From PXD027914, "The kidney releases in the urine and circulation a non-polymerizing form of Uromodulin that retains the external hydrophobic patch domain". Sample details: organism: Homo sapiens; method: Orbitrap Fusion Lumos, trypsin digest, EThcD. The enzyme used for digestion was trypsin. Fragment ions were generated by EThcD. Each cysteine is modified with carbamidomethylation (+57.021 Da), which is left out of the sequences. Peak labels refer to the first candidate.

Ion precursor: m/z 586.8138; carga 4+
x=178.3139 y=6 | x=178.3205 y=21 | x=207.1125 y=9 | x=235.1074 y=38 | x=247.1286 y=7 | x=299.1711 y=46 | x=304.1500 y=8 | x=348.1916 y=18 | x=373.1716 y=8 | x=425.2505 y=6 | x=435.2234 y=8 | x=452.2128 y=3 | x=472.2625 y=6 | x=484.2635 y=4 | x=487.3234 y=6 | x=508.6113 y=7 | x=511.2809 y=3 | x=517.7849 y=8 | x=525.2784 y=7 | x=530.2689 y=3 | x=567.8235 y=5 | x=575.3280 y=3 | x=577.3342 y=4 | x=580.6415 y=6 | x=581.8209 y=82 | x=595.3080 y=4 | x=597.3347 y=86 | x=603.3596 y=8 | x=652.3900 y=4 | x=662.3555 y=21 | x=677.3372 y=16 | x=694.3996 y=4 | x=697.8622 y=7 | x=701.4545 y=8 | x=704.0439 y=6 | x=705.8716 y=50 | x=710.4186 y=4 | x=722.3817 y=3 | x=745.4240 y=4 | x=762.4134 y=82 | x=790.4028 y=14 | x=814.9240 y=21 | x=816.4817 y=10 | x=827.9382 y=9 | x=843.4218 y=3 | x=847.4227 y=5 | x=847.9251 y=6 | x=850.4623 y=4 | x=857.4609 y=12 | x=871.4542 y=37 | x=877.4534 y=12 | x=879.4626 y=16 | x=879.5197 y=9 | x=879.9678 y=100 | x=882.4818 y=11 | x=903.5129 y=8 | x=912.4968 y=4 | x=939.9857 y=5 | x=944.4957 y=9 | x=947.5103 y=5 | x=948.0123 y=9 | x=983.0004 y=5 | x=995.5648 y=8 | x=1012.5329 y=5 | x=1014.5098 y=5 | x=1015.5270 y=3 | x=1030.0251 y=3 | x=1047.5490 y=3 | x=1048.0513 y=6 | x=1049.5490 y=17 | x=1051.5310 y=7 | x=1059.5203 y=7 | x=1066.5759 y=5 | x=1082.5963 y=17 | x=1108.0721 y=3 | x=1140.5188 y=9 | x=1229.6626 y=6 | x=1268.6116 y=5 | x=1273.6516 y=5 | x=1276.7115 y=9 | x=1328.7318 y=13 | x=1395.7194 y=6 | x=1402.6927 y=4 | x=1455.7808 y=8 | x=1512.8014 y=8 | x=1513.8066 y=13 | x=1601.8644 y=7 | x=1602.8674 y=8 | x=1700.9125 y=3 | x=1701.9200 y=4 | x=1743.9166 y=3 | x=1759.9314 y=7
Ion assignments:
704.04 y19³⁺
652.39 z6
603.36 z11²⁺
947.51 z17²⁺
1047.55 z19²⁺
722.38 z20³⁺
235.11 b2
452.21 c4
1140.52 c10
1268.61 c11
790.40 c14²⁺
847.42 c15²⁺
983.00 c18²⁺
1051.53 c19²⁺
1108.07 c20²⁺
207.11 a2
847.93 c15²⁺+i
948.01 z17²⁺+i
1048.05 z19²⁺+i
Proposed sequence: YAAEAYPELDKLPTNALSHLK, probability 90%
Chemical formula: C107H166N26O33 | Precursor error: +6.4 ppm | Explained intensity: 13% | Cleavages seen: 10 of 20 | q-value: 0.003 | Precursor neutral mass: 2343.226 Da